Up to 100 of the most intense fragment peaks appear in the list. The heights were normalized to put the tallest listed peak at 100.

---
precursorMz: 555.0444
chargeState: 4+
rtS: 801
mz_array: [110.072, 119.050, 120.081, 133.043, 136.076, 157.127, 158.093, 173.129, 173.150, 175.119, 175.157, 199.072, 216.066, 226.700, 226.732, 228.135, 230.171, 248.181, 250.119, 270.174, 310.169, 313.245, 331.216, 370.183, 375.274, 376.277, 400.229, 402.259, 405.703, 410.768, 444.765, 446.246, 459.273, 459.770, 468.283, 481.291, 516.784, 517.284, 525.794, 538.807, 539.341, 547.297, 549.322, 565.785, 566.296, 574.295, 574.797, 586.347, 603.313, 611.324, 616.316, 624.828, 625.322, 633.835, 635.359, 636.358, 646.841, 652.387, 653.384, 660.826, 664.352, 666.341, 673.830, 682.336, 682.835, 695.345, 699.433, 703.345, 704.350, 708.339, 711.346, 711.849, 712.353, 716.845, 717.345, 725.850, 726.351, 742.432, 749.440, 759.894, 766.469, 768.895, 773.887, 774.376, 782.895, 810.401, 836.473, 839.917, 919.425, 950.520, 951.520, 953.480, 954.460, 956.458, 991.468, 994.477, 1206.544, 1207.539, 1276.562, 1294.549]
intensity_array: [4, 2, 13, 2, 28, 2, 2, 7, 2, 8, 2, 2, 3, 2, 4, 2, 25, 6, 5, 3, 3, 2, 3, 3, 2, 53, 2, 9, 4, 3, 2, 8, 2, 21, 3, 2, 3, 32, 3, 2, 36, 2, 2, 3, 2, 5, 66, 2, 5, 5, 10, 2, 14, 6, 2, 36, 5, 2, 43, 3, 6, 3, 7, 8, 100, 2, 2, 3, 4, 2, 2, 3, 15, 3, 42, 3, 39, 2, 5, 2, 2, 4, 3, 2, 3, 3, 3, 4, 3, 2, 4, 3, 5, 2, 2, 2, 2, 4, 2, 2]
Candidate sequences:
1. [TMT6plex]-TDK[TMT6plex]DDDTDSLNYK[TMT6plex]: 0.90
Modified residues: a TMT 6/10/11-plex tag on the N-terminus, a TMT 6/10/11-plex tag on K3 and a TMT 6/10/11-plex tag on K13
Calculated mass: 2216.1417 Da
Mass error: +3.1 ppm
Intensity explained: 72%
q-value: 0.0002
Observed mass: 2216.148 Da
Order not shown by the fragments: none
Explained peaks:
376.277  y1
539.341  y2
270.174  y2(2+)
653.384  y3
766.469  y4
331.216  b1
446.246  b2
402.259  b3(2+)
459.770  b4(2+)
517.284  b5(2+)
574.797  b6(2+)
625.322  b7(2+)
682.835  b8(2+)
726.351  b9(2+)
782.895  b10(2+)
839.917  b11(2+)
636.358  y3-NH3
749.440  y4-NH3
836.473  y5-NH3
950.520  y6-H2O
616.316  b7-H2O(2+)
673.830  b8-H2O(2+)
717.345  b9-H2O(2+)
773.887  b10-H2O(2+)
774.376  b10-NH3(2+)
228.135  int(LN)
703.345  int(DK[TMT6plex]DD)
136.076  imm Y
230.171  intact tag

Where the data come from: Species sampled: Arabidopsis thaliana. Proteolytic enzyme: trypsin. Measured on Q Exactive (HCD).